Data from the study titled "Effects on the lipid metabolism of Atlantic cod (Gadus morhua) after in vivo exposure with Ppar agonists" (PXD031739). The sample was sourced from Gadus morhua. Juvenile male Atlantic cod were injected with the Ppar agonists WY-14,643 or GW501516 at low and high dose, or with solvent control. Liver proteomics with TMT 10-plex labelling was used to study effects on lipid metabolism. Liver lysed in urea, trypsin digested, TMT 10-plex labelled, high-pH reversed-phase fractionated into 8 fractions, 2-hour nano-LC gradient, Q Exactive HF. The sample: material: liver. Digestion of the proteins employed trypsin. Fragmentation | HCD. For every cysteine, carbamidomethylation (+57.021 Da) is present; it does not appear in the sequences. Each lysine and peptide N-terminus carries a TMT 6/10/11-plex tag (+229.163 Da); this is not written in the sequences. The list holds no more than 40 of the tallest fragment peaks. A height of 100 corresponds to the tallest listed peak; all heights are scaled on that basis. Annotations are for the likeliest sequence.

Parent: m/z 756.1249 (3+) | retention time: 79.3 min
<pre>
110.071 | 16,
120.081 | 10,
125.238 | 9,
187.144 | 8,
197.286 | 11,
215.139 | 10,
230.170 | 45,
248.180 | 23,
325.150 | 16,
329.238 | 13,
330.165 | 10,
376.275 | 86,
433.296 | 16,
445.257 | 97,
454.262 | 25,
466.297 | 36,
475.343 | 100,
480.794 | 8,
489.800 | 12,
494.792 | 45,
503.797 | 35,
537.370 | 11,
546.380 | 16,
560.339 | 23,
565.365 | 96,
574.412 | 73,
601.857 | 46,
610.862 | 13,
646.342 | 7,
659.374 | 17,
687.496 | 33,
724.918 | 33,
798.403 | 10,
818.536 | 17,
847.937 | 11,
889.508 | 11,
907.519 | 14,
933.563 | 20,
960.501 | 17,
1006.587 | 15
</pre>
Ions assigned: 475.343 is y2 | 445.257 is b7-18^2 | 565.365 is b3 | 376.275 is y1 | 574.412 is y3 | 601.857 is b10-18^2 | 494.792 is b8-18^2 | 230.170 is cleaved tag | 466.297 is b2 | 503.797 is b8^2 | 724.918 is b12^2 | 687.496 is y4 | 454.262 is b7^2 | 560.339 is b9^2 | 933.563 is y6 | 818.536 is y5 | 110.071 is Imm-H | 1006.587 is b8 | 907.519 is b7 | 329.238 is b1 | 610.862 is b10^2 | 537.370 is a3 | 889.508 is b7-18 | 330.165 is int(TLD) | 215.139 is int(LT) | 187.144 is int(LT-28)
Putative peptide: VHVPSGTVLTLDMLVVK (0.99)
Monoisotopic mass: 2265.3536 Da
Precursor error: -0.3 ppm
Bonds covered: 13 of 16
Source protein: N-acetylneuraminic acid synthase a (nansa, A0A8C4YVE5)
Location: 299-315